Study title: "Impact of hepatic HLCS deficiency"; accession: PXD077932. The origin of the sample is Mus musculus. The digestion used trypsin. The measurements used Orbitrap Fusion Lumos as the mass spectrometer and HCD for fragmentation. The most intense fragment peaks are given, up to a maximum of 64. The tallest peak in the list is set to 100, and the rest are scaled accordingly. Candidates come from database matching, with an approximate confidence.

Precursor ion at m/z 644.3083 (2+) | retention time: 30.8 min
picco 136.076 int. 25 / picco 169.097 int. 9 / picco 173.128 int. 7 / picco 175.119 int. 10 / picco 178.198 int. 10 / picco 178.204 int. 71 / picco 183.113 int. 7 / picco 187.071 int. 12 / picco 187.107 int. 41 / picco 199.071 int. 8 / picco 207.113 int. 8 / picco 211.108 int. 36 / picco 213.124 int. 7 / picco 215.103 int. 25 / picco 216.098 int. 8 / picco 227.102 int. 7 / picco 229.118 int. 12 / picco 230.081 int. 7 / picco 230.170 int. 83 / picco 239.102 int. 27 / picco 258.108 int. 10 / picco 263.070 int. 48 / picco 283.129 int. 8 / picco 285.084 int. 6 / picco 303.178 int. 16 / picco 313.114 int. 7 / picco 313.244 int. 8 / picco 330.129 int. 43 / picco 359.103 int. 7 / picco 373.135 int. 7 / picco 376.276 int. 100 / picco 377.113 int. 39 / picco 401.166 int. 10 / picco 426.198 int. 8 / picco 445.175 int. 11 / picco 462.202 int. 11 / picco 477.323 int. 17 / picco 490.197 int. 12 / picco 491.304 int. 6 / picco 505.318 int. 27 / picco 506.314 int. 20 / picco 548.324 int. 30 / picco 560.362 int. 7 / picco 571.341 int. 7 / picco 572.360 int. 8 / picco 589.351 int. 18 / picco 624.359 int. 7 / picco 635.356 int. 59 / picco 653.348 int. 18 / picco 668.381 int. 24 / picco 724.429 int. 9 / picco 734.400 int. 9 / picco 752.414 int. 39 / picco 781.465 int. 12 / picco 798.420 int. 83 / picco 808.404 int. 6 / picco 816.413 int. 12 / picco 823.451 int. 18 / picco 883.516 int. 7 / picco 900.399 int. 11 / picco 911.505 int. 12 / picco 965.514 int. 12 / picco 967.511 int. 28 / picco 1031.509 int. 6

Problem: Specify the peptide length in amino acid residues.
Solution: The peptide is 9 residues long.

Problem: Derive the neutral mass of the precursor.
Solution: Subtract 1.00728 from the m/z and multiply the result by 2: 1286.602 Da.

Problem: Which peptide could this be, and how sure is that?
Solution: M(ox)DNIYSGDK(tmt)
Reliability: high

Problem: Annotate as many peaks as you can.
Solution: {"Y immonium": 136.076, "b2-CH4SO": 199.071, "whole tag": 230.170, "b2": 263.070, "b3-CH4SO": 313.114, "b3-H2O": 359.103, "y1": 376.276, "b3": 377.113, "b4-CH4SO": 426.198, "a4": 462.202, "b4": 490.197, "y2": 491.304, "y3": 548.324, "y4": 635.356, "y5": 798.420, "y6": 911.505}